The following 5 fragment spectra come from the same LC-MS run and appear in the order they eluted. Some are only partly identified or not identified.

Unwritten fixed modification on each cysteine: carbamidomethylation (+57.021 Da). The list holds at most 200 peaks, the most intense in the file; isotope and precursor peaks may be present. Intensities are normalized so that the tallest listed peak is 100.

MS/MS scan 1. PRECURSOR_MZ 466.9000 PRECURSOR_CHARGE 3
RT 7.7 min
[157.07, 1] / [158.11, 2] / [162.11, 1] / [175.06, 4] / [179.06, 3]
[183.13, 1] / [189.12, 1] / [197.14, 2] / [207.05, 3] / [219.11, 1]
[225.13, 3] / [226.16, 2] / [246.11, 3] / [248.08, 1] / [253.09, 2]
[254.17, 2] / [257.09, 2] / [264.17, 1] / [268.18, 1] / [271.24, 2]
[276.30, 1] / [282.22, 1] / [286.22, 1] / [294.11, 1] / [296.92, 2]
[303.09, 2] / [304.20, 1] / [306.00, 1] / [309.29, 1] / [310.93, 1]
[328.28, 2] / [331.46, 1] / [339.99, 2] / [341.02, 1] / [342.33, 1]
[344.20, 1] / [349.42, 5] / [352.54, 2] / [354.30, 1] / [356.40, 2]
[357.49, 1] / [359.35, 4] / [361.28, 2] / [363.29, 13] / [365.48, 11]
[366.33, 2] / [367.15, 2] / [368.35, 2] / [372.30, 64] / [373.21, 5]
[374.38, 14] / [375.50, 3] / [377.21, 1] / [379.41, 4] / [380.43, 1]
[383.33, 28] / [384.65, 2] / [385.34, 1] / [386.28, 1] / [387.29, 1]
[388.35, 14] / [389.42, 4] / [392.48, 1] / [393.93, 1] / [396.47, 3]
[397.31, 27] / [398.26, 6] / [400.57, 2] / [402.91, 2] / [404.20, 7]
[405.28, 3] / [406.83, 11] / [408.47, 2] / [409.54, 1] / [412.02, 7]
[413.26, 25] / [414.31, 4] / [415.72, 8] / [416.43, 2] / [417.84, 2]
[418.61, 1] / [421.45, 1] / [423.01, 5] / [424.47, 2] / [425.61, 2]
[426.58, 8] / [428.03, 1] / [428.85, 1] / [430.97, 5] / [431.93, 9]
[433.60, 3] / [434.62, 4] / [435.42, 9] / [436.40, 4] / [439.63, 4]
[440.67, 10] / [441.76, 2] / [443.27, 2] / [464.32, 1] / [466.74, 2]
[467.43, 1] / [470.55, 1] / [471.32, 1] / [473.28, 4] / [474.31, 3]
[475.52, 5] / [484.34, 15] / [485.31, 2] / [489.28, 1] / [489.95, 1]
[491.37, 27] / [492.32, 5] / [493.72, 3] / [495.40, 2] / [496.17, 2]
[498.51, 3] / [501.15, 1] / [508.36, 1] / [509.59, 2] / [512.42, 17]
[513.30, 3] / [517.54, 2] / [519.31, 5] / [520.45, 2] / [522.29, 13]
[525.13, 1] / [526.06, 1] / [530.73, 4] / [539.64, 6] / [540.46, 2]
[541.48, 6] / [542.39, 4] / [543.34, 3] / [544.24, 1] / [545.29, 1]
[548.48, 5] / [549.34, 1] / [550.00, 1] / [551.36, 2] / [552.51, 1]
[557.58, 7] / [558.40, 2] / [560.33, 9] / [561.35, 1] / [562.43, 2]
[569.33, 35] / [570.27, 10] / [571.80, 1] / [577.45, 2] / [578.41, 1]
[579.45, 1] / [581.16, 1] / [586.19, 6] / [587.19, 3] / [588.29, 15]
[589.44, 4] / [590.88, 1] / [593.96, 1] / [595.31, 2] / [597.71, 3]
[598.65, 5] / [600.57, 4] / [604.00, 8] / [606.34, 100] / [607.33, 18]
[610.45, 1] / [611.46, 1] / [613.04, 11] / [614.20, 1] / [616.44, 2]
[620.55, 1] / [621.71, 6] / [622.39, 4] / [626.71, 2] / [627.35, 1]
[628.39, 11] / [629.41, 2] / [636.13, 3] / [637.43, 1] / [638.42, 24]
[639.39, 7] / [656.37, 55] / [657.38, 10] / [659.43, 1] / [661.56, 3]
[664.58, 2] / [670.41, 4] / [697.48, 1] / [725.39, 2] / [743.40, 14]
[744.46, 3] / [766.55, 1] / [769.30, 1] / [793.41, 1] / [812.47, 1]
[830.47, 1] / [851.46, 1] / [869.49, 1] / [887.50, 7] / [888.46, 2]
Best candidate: RAGAGVGSHS[+27.9949]STQR (possible, 55%); or RAGAGVGSHSS[+27.9949]TQR (unlikely, 15%); or RAGAGVGSHSST[+27.9949]QR (unlikely, 15%)
Same sequence; the site is what is uncertain.
Observed mass: 1397.678 Da
Annotation, assuming the first: 404.20: y3, 491.37: y4, 606.34: y5, 743.40: y6, 887.50: y8, 522.29: y10^2, 413.26: b5, 512.42: b6, 569.33: b7, 656.37: b8, 397.31: b9^2, 473.28: y4-H2O, 588.29: y5-H2O, 725.39: y6-H2O, 406.83: y7-H2O^2, 435.42: y8-H2O^2, 638.42: b8-H2O, 388.35: b9-H2O^2, 484.34: a6, 372.30: y11^3 or y6^2, 613.04: b13^2 or y13-H2O^2, 405.28: y3 iso1, 414.31: b5 iso1, 492.32: y4 iso1, 570.27: b7 iso1, 589.44: y5-H2O iso1, 607.33: y5 iso1, 657.38: b8 iso1, 744.46: y6 iso1, 888.46: y8 iso1

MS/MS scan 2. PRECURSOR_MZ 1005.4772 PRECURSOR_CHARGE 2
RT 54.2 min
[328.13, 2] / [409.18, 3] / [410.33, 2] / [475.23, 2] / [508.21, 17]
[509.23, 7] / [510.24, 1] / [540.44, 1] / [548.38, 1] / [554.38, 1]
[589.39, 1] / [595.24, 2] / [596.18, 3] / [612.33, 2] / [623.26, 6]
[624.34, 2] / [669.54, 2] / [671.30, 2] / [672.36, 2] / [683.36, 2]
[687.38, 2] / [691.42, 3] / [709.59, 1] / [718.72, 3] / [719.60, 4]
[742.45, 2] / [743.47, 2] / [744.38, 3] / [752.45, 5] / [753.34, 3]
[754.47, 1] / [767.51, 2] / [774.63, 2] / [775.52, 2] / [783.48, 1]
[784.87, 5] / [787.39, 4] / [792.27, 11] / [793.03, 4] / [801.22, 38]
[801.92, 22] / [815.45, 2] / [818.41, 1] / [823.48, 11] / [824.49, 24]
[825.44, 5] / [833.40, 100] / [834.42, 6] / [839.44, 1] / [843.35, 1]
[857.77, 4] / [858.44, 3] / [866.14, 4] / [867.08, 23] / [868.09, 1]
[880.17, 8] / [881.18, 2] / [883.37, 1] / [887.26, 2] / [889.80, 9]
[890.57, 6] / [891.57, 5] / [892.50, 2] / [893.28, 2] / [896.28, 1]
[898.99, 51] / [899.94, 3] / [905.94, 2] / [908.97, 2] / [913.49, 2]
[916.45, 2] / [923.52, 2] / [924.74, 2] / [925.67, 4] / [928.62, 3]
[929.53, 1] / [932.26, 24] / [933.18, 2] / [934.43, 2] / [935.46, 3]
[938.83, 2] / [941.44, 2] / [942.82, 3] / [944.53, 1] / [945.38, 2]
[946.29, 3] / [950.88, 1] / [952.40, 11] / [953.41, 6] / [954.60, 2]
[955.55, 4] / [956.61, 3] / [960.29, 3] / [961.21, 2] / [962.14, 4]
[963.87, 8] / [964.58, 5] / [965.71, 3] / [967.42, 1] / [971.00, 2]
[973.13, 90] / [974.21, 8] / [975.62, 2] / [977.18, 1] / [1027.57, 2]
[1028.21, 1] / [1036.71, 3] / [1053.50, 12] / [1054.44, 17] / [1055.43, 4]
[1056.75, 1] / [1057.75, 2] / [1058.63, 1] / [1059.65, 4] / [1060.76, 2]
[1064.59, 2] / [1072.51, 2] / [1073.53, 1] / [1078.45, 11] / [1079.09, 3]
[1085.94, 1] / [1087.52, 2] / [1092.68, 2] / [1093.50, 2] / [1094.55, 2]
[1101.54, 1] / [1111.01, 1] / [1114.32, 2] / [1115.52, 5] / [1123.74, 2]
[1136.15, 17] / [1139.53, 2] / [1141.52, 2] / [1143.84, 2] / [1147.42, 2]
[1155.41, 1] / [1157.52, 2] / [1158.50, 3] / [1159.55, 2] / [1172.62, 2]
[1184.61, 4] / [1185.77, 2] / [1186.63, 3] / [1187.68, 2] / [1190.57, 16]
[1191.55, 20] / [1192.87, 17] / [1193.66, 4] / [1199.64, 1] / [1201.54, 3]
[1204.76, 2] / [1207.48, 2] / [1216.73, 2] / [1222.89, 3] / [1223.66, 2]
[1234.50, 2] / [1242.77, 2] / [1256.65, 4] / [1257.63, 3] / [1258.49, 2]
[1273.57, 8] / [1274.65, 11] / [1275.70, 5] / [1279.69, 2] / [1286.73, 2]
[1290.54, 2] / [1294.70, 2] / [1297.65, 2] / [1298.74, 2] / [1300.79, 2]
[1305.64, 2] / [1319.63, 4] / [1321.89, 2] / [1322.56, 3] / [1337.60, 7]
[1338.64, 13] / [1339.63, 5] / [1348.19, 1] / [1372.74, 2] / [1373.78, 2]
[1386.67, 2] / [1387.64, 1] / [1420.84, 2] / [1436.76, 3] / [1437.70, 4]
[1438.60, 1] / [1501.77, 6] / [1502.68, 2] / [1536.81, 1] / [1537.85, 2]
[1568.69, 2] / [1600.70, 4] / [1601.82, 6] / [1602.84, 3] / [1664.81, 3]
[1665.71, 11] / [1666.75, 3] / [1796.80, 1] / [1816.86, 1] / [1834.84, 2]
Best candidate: VIMPMVM[+15.9949]HTEAEDVSFR picked at isotope +2 (probable, 90%)
Formula: C86H138N22O27S3; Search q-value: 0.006; Observed mass: 2008.940 Da (M+2 peak); Order not fixed by the main ion series: V1-M3, P4-M5, S15-R17
Annotation: 409.18: y3, 508.21: y4, 623.26: y5, 752.45: y6, 823.48: y7, 952.40: y8, 1053.50: y9, 1190.57: y10, 1337.60: y11, 1436.76: y12, 1664.81: y14, 671.30: b6, 955.55: b8, 1256.65: b11, 935.46: y8-NH3, 1172.62: y10-H2O, 1319.63: y11-H2O, 509.23: y4 iso1, 624.34: y5 iso1, 753.34: y6 iso1, 953.41: y8 iso1, 956.61: b8 iso1, 1257.63: b11 iso1

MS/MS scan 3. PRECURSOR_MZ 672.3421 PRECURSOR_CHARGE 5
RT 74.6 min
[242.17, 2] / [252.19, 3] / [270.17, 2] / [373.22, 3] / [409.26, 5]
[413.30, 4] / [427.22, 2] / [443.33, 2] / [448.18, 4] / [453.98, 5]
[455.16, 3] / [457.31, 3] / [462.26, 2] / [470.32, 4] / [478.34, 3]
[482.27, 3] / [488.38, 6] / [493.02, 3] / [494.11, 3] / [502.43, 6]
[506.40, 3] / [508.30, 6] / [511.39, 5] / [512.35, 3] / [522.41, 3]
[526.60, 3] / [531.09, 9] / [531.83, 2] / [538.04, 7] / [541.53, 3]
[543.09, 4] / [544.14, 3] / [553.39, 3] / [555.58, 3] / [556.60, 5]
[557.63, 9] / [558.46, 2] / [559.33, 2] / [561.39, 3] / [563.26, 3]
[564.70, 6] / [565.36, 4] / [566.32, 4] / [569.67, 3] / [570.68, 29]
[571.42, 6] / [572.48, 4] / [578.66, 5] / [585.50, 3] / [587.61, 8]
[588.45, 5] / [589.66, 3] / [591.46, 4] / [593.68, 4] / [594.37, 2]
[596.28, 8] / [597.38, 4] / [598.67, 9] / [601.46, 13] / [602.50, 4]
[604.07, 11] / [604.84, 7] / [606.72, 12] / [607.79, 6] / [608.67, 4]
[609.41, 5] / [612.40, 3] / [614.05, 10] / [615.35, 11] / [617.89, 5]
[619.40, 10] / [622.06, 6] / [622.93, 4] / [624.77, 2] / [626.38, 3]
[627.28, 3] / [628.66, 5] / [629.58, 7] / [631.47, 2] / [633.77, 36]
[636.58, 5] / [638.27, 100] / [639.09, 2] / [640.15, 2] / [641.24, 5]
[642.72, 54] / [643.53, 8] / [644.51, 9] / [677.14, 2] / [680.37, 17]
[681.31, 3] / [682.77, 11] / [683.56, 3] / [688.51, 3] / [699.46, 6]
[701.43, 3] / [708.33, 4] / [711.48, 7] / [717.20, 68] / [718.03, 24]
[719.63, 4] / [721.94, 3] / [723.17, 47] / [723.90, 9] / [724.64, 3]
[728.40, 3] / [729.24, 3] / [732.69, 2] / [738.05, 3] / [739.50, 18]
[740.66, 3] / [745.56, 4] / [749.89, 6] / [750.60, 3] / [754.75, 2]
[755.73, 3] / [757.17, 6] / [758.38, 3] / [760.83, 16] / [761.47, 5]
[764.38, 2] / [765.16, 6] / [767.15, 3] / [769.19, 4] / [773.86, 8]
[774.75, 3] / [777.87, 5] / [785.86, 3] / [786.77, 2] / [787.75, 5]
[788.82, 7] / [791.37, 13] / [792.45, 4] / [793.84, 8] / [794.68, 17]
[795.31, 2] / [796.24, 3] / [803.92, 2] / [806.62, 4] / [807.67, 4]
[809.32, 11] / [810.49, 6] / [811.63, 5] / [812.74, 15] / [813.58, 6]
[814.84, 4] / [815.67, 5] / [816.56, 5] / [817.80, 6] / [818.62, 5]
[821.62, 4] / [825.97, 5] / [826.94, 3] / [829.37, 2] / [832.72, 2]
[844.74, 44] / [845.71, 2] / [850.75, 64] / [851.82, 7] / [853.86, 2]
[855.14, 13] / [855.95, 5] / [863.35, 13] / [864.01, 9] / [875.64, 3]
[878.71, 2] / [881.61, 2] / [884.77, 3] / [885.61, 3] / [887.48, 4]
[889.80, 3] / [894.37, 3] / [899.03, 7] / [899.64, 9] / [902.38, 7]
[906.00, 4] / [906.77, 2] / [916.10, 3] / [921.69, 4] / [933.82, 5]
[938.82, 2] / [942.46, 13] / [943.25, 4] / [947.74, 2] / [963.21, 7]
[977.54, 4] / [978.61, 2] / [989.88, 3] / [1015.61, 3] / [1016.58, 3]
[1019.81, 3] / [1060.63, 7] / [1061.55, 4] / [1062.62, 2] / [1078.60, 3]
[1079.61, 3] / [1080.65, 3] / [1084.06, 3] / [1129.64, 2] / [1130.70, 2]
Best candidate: FTLSCAEPATLQLDTPVADDRWHMVLLTR picked at isotope +1 (probable, 95%)
Formula: C148H234N40O45S2; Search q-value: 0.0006; Observed mass: 3356.674 Da (M+1 peak); Order not fixed by the main ion series: F1-A6, P8-T10, Q12-L13, P16-D20, R21-M24, V25-R29
Annotation: 601.46: y5, 606.72: y9^2, 855.14: y14^2, 570.68: y14^3, 604.07: y15^3, 642.72: y16^3, 723.17: y18^3, 760.83: y19^3, 680.37: b6, 809.32: b7, 791.37: b7-H2O, 602.50: y5 iso1, 681.31: b6 iso1, 792.45: b7-H2O iso1, 810.49: b7 iso1

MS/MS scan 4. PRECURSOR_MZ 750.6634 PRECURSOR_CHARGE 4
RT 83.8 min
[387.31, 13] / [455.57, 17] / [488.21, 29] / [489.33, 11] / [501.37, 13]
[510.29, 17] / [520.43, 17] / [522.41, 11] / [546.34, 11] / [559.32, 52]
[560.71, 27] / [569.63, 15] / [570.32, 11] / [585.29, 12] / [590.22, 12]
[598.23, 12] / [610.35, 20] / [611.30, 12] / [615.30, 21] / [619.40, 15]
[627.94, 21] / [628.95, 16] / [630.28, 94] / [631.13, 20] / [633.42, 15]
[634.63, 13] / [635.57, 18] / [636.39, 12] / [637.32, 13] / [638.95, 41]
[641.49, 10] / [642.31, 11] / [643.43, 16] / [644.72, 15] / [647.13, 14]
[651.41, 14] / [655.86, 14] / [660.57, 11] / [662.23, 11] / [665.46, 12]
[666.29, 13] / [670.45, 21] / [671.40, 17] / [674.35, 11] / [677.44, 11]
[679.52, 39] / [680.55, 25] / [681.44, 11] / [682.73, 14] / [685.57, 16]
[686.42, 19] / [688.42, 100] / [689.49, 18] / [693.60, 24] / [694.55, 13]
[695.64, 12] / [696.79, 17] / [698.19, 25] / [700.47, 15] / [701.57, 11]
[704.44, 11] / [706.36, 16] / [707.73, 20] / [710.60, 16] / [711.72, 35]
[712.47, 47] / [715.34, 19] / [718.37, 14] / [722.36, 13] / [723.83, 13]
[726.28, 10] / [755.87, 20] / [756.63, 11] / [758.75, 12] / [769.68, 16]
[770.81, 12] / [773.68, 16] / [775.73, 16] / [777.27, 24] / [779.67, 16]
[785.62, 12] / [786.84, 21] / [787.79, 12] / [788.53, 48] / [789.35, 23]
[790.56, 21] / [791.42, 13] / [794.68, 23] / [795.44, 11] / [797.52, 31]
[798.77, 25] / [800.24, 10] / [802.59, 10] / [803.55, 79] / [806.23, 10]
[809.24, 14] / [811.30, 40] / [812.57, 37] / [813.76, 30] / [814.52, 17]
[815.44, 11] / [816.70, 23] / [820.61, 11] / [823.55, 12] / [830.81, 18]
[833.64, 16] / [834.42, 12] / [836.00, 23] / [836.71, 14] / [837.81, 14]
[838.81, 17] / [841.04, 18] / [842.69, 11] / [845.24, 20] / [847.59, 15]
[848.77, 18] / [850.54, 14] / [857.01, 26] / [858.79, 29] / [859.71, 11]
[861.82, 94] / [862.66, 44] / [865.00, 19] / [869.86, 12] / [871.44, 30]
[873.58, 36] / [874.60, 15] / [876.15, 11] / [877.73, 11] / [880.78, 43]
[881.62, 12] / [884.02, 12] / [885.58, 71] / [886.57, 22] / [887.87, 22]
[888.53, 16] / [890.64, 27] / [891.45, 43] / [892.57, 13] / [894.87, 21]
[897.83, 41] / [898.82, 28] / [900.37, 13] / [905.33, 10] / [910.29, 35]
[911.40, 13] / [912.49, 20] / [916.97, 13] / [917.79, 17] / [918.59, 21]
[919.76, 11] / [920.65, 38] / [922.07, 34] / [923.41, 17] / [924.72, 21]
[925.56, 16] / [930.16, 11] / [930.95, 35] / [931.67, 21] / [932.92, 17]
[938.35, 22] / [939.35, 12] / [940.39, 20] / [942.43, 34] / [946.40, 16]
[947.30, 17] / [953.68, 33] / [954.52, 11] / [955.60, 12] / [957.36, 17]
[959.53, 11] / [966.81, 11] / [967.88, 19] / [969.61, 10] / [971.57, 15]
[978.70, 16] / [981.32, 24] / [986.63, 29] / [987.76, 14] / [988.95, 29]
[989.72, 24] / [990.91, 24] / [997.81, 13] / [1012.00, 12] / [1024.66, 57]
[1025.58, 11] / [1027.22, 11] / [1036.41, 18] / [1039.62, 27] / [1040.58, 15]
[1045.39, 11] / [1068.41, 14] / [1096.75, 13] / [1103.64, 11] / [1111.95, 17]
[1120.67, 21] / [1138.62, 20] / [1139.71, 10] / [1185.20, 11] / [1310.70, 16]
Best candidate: IQVNDQIVEVDGISLVGVTQNFAATVLR picked at isotope +1 (confident, 99%)
Formula: C132H220N36O43; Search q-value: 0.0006; Observed mass: 2998.624 Da (M+1 peak); Order not fixed by the main ion series: I1-Q6, E9-V10, G12-I13, S14-L15, G17-Q20, T25-R28
Annotation: 488.21: y4, 559.32: y5, 630.28: y6, 777.27: y7, 891.45: y8, 638.95: y12^2, 688.42: y13^2, 788.53: y15^2, 873.58: y17^2, 930.95: y18^2, 698.19: b6, 811.30: b7, 910.29: b8, 812.57: b15^2, 861.82: b16^2, 1185.20: b22^2, 803.55: b15-H2O^2, 489.33: y4 iso1, 631.13: y6 iso1, 892.57: y8 iso1, 911.40: b8 iso1

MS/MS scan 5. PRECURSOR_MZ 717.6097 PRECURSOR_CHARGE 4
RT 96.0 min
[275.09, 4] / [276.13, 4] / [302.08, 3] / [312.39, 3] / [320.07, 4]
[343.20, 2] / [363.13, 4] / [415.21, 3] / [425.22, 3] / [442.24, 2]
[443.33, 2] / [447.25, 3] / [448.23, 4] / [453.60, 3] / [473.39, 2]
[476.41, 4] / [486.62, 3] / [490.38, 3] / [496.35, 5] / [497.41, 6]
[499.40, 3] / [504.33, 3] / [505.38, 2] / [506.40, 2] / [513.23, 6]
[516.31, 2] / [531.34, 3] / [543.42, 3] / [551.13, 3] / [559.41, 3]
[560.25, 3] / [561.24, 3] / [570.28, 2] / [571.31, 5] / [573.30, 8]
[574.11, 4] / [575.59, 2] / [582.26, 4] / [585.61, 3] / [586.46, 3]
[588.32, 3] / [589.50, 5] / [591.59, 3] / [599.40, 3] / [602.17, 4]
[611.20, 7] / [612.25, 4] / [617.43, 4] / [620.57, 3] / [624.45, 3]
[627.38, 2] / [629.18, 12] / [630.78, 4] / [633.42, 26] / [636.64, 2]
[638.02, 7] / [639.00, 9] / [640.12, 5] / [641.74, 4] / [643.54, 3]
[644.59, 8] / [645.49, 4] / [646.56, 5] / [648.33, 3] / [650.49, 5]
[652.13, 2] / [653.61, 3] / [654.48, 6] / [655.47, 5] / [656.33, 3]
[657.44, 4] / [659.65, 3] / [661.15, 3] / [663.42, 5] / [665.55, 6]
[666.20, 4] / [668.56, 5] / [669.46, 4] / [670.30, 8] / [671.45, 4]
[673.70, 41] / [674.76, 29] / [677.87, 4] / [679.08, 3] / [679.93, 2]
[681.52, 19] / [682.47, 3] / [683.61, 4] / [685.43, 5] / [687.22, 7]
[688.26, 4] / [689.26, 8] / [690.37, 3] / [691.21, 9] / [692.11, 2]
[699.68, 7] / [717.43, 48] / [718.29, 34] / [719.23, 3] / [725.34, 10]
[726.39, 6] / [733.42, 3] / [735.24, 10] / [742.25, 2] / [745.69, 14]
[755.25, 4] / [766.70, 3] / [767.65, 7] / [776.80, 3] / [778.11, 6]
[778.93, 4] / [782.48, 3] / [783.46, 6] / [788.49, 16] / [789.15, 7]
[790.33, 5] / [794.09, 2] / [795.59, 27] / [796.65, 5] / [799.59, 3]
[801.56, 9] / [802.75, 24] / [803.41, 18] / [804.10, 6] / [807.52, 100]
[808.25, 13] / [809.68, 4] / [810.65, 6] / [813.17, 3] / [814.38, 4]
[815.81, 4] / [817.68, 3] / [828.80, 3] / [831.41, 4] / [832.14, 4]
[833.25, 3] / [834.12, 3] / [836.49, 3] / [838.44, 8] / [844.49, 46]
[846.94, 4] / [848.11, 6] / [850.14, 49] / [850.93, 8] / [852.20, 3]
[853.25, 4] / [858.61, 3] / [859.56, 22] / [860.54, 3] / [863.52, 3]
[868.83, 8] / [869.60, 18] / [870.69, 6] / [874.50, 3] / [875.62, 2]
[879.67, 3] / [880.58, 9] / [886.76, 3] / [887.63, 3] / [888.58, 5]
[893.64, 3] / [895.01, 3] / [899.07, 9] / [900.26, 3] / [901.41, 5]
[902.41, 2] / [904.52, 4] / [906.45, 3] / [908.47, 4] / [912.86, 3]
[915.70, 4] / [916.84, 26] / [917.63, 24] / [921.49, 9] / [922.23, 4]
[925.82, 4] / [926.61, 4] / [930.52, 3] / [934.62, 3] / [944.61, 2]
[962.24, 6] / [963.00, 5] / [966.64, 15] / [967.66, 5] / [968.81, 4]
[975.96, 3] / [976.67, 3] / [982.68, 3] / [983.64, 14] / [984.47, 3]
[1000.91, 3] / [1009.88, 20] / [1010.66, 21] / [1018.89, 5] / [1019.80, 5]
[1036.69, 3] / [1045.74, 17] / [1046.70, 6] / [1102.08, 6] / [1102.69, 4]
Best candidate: DGFQGCLASVDLN[+0.9840]GRLPDLINDALHR (probable, 85%)
Formula: C122H195N37O41S; Observed mass: 2866.410 Da; Order not fixed by the main ion series: D1-F3, G5-C6, G14-L19, N21-R26
Annotation: 725.34: y6, 838.44: y7, 745.69: y13^2, 802.75: y14^2, 859.56: y15^2, 916.84: y16^2, 966.64: y17^2, 1009.88: y18^2, 673.70: y18^3, 1045.74: y19^2, 735.24: y20^3, 807.52: y22^3, 850.14: y23^3, 448.23: b4, 639.00: y11^2 or y17-H2O^3, 726.39: y6 iso1

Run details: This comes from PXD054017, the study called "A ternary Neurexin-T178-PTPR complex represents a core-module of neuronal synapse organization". Species listed for the study: Mus musculus and Rattus norvegicus. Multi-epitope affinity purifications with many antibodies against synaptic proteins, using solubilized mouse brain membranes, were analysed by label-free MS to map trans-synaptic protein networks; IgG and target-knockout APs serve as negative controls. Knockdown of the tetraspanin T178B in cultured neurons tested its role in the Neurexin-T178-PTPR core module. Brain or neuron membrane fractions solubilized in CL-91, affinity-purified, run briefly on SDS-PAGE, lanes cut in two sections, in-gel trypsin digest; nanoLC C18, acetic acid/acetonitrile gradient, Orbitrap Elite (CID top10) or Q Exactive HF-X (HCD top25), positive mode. Digestion protease: trypsin. Precursors were fragmented using CID. Fragments were measured at unit resolution, so match them within 0.5 m/z.